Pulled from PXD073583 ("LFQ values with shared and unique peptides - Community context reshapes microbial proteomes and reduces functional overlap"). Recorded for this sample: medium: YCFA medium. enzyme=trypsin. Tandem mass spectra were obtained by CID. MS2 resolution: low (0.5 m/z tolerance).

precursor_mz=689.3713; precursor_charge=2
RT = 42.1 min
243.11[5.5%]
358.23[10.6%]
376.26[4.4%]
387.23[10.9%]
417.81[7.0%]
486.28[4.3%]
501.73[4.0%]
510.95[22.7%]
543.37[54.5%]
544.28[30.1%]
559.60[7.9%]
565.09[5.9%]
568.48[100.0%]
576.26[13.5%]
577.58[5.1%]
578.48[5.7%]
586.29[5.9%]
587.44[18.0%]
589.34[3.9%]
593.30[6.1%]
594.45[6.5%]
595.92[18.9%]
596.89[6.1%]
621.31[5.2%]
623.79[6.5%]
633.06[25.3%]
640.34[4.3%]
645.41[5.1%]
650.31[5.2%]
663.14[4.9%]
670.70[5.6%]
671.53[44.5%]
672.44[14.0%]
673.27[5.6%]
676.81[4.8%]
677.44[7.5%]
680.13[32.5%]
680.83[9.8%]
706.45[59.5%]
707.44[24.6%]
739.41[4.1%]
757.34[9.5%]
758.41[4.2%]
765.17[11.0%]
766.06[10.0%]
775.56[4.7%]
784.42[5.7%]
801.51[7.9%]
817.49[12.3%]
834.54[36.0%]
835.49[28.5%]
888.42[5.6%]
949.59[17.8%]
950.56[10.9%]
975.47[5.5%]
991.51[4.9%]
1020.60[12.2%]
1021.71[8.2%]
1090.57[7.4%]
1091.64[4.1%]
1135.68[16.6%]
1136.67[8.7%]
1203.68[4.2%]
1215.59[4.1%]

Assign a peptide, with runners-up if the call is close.
LEDADKYGVVLR, 0.99

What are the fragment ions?
387.23: y3 +VLR, 486.28: y4 +V, 543.37: y5 +G, 706.45: y6 +Y, 834.54: y7 +K, 417.81: y7++, 949.59: y8 +D, 1020.60: y9 +A, 510.95: y9++, 1135.68: y10 +D, 568.48: y10++, 633.06: y11++ +E, 243.11: b2 +LE, 358.23: b3 +D, 991.51: b9, 1090.57: b10 +V, 1203.68: b11 +L, 817.49: y7-NH3 or b7-H2O, 680.13: parent-H2O++, 707.44: y6 isotope, 950.56: y8 isotope, 1021.71: y9 isotope, 1091.64: b10 isotope, 1136.67: y10 isotope

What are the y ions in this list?
y3, y4, y5, y6, y7, y8, y9, y10 and y11.

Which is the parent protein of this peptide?
Cobalamin synthesis protein cobW C-terminal domain-containing protein (SAMN02745229_00430, A0A1M5SXG7, Butyrivibrio fibrisolvens), residues 384 to 395.